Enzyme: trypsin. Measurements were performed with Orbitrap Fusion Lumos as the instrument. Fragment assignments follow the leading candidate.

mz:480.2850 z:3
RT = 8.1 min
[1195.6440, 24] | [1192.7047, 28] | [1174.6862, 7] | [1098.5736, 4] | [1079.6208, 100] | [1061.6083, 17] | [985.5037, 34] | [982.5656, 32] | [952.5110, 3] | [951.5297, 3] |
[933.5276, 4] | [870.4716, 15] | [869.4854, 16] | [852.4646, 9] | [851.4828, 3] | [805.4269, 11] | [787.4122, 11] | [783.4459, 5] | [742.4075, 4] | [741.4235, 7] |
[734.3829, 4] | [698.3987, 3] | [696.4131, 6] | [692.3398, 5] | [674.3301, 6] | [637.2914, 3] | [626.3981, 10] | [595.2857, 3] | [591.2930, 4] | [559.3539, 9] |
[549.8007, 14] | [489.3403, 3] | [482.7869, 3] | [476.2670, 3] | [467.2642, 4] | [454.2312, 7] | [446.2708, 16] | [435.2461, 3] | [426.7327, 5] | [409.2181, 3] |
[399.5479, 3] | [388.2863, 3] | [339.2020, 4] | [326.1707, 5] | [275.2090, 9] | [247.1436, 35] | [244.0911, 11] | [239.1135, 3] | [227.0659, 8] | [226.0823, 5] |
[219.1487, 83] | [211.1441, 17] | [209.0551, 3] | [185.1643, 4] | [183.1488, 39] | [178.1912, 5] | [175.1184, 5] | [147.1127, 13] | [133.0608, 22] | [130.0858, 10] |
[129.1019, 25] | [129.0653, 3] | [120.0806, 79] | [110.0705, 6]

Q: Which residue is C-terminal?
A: Lysine [K].

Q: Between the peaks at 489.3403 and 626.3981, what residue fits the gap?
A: The peaks are 137.0578 apart, matching histidine (H) with residue mass 137.0589.

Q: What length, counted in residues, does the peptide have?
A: It has 12 residues.

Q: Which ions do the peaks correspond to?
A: y(1) +K = 147.1127 | y(2) +K = 275.2090 | y(3) +I = 388.2863 | y(4) +T = 489.3403 | y(5) +H = 626.3981 | y(6) +D = 741.4235 | y(7) +Q = 869.4854 | y(7) 2+ = 435.2461 | y(8) +L = 982.5656 | y(9) +P = 1079.6208 | y(10) +L = 1192.7047 | b(2) +FV = 247.1436 | y(1)-H2O = 129.1019 | y(1)-NH3 = 130.0858 | y(7)-H2O = 851.4828 | y(7)-NH3 = 852.4646 | y(7)-NH3 2+ = 426.7327 | y(8)-H2O 2+ = 482.7869 | y(9)-H2O = 1061.6083 | y(10)-H2O = 1174.6862 | a(2) = 219.1487 | internal LP-CO = 183.1488 | internal LP = 211.1441 | internal HT = 239.1135 | internal PLQ = 339.2020 | internal PLQDHT = 692.3398 | H immonium = 110.0705 | F immonium = 120.0806

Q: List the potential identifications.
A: FVLPLQDHTIKK - confident
Another precursor seems to contribute: DQPLDSSHIASIR, charge 3, m/z 480.25; its peaks: y(1) = 175.1184 | b(2) = 244.0911 | y(4) = 446.2708 | b(4) = 454.2312 | y(5) = 559.3539 | y(6) = 696.4131 | y(7) = 783.4459 | y(9) = 985.5037 | y(11) = 1195.6440